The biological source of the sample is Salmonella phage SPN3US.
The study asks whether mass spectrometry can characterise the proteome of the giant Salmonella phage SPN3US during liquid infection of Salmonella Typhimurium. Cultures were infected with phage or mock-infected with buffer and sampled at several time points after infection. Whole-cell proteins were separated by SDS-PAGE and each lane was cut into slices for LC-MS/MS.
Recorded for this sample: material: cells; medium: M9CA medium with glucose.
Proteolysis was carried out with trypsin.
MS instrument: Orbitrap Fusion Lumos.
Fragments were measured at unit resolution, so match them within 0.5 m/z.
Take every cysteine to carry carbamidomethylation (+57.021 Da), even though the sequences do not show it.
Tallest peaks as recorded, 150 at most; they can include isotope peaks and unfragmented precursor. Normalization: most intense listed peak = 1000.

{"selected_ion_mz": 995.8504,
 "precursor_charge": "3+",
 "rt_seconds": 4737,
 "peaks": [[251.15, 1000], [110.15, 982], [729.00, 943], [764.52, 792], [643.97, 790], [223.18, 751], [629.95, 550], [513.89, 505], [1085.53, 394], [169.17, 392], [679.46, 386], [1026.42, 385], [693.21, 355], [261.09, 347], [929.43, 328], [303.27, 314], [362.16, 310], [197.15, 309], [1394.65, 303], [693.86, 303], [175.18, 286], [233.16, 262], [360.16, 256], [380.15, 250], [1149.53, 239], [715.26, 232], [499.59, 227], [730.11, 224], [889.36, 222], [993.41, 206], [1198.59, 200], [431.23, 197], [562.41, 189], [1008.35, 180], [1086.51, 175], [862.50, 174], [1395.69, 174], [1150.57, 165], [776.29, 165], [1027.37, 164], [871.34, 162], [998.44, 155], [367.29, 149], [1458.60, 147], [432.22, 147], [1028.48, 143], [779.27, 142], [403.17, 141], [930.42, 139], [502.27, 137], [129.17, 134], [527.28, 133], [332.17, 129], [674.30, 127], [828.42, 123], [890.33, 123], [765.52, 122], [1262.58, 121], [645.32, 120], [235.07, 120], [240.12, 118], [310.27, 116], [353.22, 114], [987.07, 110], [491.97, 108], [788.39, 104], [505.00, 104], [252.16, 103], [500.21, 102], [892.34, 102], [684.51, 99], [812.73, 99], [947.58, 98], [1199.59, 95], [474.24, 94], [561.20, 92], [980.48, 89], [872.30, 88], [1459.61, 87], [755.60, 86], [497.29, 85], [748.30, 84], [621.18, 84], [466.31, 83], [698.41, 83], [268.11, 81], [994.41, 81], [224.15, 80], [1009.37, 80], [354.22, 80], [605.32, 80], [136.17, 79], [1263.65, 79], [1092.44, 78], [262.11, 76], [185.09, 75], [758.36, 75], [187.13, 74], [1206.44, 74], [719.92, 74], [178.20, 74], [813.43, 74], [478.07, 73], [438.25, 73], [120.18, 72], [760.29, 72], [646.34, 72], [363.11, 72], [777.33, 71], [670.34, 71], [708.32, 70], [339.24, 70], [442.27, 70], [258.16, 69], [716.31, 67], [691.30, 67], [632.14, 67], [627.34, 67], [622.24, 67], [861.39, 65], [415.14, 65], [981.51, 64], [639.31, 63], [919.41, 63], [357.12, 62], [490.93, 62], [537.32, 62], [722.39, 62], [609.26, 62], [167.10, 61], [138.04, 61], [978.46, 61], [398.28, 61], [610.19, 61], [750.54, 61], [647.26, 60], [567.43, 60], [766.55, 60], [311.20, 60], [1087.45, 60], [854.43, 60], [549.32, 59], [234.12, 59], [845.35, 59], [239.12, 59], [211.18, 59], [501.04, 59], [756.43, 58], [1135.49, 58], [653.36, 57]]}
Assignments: 251.15 (b2) | 110.15 (H immonium) | 729.00 (b12++) | 764.52 (b13++) | 643.97 (b10++) | 223.18 (a2) | 513.89 (b8++) | 1026.42 (b8) | 303.27 (y2) | 362.16 (b3-H2O) | 175.18 (y1) | 233.16 (b2-H2O) | 380.15 (b3) | 1149.53 (y10) | 889.36 (b7) | 993.41 (y8) | 562.41 (b9++) | 862.50 (b15++) | 1150.57 (y10 M+1) | 1027.37 (b8 M+1) | 871.34 (b7-H2O) | 998.44 (a8) | 432.22 (y3) | 779.27 (y6) | 527.28 (b4) | 674.30 (b5) | 890.33 (b7 M+1) | 1262.58 (y11) | 788.39 (b6) | 892.34 (y7) | 947.58 (b17++) | 561.20 (y4) | 980.48 (y18++) | 872.30 (b7-H2O M+1) | 497.29 (y8++) | 994.41 (y8 M+1) | 136.17 (Y immonium) | 1263.65 (y11 M+1) | 120.18 (F immonium) | 363.11 (b3-H2O M+1) | 708.32 (y5) | 691.30 (y5-NH3) | 861.39 (a7)
Putative IDs:
- HLEFFNTHPYVAAPVLGVTLAM(ox)EEKR (secure)
Molecular formula: C137H209N35O38S
Calculated mass: 2984.5218 Da
Explained intensity: 47%
Bond coverage: 22 of 25